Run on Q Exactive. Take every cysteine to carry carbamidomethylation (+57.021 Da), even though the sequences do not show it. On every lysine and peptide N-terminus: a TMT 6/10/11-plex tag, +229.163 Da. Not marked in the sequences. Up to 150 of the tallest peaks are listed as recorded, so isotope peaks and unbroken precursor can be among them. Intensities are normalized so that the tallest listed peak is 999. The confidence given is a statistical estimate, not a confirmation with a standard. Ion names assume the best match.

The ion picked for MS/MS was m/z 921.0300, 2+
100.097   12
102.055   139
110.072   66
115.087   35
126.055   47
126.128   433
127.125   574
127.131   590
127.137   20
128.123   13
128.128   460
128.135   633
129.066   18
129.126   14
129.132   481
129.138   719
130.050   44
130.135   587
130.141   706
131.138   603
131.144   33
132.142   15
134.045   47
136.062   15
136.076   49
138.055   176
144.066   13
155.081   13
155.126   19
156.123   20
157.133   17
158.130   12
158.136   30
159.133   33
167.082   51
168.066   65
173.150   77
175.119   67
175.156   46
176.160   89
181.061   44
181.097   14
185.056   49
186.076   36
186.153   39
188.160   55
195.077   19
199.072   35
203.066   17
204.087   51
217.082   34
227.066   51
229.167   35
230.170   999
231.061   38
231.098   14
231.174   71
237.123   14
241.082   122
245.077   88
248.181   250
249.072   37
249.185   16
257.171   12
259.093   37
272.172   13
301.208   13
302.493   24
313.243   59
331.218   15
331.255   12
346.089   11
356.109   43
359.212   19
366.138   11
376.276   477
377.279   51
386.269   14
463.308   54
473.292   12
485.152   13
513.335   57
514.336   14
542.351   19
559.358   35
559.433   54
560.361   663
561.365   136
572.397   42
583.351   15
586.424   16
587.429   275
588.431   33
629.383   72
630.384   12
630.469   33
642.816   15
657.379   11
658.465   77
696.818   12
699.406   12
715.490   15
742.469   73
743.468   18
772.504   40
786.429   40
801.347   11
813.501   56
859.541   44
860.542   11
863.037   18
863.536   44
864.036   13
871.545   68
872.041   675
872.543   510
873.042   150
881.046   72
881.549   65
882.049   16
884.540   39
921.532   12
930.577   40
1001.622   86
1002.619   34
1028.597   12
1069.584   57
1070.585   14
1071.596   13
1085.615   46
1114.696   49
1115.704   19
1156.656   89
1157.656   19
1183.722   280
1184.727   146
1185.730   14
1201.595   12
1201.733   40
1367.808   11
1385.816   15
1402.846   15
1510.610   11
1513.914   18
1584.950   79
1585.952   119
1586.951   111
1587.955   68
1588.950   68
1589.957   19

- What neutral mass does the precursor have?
  In daltons, 1840.045, from (m/z − 1.00728) × 2.

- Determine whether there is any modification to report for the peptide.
  Yes - phosphorylation on S9.

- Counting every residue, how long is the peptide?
  Residues: 12.

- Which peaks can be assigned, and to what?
  376.276 -> y1 | 463.308 -> y2 | 560.361 -> y3 | 587.429 -> b1 | 658.465 -> b2 | 715.490 -> b3 | 772.504 -> b4 | 859.541 -> b5 | 930.577 -> b6 | 1001.622 -> b7 | 1114.696 -> b8 | 542.351 -> y3-H2O | 629.383 -> y4-H3PO4 | 742.469 -> y5-H3PO4 | 813.501 -> y6-H3PO4 | 884.540 -> y7-H3PO4 | 1028.597 -> y9-H3PO4 | 1085.615 -> y10-H3PO4 | 1156.656 -> y11-H3PO4 | 1183.722 -> b9-H3PO4 | 1367.808 -> b11-H3PO4 | 559.433 -> a1 | 630.469 -> a2 | 872.041 -> p-H3PO4++ | 129.066 -> AG internal | 230.170 -> cleaved tag | 126.128 -> reporter ion | 127.125 -> reporter ion | 127.131 -> reporter ion | 127.137 -> reporter ion | 128.123 -> reporter ion | 128.128 -> reporter ion | 128.135 -> reporter ion | 129.126 -> reporter ion | 129.132 -> reporter ion | 129.138 -> reporter ion | 130.135 -> reporter ion | 130.141 -> reporter ion | 131.138 -> reporter ion | 131.144 -> reporter ion | 132.142 -> reporter ion M+1 | 231.174 -> cleaved tag M+1 | 377.279 -> y1 M+1 | 561.365 -> y3 M+1 | 588.431 -> b1 M+1 | 630.384 -> y4-H3PO4 M+1 | 743.468 -> y5-H3PO4 M+1 | 860.542 -> b5 M+1 | 872.543 -> p-H3PO4++ M+1 | 873.042 -> p-H3PO4++ M+2 | 1002.619 -> b7 M+1 | 1115.704 -> b8 M+1 | 1157.656 -> y11-H3PO4 M+1 | 1184.727 -> b9-H3PO4 M+1 | 1185.730 -> b9-H3PO4 M+2

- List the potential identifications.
    KAGGSAALS(+79.97)PSK (prob. 0.99)

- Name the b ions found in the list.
  b1, b2, b3, b4, b5, b6, b7 and b8.

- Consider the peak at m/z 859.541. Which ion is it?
  You are looking at b5 at m/z 859.541, which corresponds to the first 5 residues (KAGGS), charge 1+.